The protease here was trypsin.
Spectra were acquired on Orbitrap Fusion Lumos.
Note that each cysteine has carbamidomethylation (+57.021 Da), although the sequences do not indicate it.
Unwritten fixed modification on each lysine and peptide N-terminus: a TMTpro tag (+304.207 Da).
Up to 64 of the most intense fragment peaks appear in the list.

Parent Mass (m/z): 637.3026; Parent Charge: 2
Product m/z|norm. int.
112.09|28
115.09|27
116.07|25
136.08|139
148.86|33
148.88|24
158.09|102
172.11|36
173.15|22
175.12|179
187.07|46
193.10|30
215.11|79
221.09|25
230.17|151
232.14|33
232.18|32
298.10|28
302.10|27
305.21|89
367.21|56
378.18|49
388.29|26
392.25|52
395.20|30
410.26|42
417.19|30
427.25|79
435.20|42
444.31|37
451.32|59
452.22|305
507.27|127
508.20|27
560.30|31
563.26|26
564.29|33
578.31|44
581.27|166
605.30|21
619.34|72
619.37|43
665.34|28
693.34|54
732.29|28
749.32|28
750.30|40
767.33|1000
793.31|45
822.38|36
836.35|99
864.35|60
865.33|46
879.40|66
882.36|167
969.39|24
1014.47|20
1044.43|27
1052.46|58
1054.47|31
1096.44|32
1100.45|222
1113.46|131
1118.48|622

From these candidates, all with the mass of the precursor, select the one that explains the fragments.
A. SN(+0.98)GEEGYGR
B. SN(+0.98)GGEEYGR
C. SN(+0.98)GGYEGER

It is A, SN(+0.98)GEEGYGR.

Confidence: confident
Fragment annotation:
mz,ion
175.12,y1
232.14,y2
395.20,y3
452.22,y4
581.27,y5
767.33,y7
882.36,y8
392.25,b1
507.27,b2
564.29,b3
693.34,b4
822.38,b5
879.40,b6
158.09,y1-NH3
215.11,y2-NH3
378.18,y3-NH3
435.20,y4-NH3
563.26,y5-H2O
749.32,y7-H2O
750.30,y7-NH3
864.35,y8-H2O
865.33,y8-NH3
665.34,a4
187.07,int. GE
193.10,int. GY-CO
221.09,int. GY
302.10,int. N(+0.98)GE
112.09,Imm-R-NH3
136.08,Imm-Y
305.21,cleaved tag